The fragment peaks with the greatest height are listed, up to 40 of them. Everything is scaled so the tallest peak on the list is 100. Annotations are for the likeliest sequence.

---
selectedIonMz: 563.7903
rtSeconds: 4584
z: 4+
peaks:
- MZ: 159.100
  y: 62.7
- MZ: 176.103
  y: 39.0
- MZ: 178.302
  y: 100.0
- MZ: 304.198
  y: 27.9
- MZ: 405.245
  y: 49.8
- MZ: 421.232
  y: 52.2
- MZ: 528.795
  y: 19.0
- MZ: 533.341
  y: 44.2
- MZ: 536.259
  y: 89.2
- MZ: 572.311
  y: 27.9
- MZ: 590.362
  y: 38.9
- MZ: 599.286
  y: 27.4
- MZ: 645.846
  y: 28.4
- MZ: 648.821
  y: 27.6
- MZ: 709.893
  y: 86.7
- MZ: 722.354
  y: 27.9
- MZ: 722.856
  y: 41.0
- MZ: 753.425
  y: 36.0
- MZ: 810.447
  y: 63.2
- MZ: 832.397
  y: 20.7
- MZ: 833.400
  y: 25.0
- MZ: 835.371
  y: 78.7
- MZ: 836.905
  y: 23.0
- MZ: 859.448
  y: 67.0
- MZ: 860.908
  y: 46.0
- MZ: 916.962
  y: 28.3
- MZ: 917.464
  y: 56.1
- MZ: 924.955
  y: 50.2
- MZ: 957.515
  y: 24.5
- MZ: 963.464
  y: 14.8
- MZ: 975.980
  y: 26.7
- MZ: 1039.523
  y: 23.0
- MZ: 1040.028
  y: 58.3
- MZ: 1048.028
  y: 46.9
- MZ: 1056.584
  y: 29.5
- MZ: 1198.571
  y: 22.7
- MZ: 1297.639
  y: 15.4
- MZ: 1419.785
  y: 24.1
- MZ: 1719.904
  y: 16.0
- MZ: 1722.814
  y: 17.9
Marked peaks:
- 159.100: z1
- 176.103: c2
- 304.198: c3
- 405.245: c4
- 421.232: z3
- 528.795: c10^2
- 533.341: c5
- 536.259: z4
- 572.311: c11^2
- 590.362: c6
- 599.286: z10^2
- 645.846: c12^2
- 648.821: z11^2
- 709.893: c13^2
- 722.354: z12^2
- 722.856: z12^2+i
- 753.425: c7
- 810.447: c8
- 832.397: z14^2
- 835.371: z7
- 859.448: c16^2
- 860.908: z15^2
- 916.962: c17^2
- 917.464: c17^2+i
- 924.955: z16^2
- 957.515: c9
- 963.464: z8
- 1039.523: z18^2
- 1048.028: c19^2
- 1056.584: c10
- 1198.571: z10+H
- 1297.639: z11+H
Peptide call: TGKTKGYGFVSFKDPSDYVR
P(correct): 99%
Could also be: none close
Mods: none | Elemental formula: C103H154N26O31 | Calculated monoisotopic mass: 2251.1273 Da | Precursor error: +2.1 ppm | Share of listed intensity explained: 82% | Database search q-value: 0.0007 | From protein: RNA-binding protein 42 (RBM42, Q9BTD8) | Location: 418-437 | Precursor neutral mass: 2251.132 Da

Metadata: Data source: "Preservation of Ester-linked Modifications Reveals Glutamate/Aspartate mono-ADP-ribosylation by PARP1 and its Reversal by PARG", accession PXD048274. The sample derives from Homo sapiens. Conditions of this sample: strain: U2OS; material: cells; genotype: HPF1 knockout; treatment: hydrogen peroxide; dose: 2 mM; time: 10 min; extract: whole cell lysate, mono-ADP-ribose peptide enrichment. The sample was digested using trypsin. The spectra come from Orbitrap Fusion Lumos, and fragmentation was by ETD.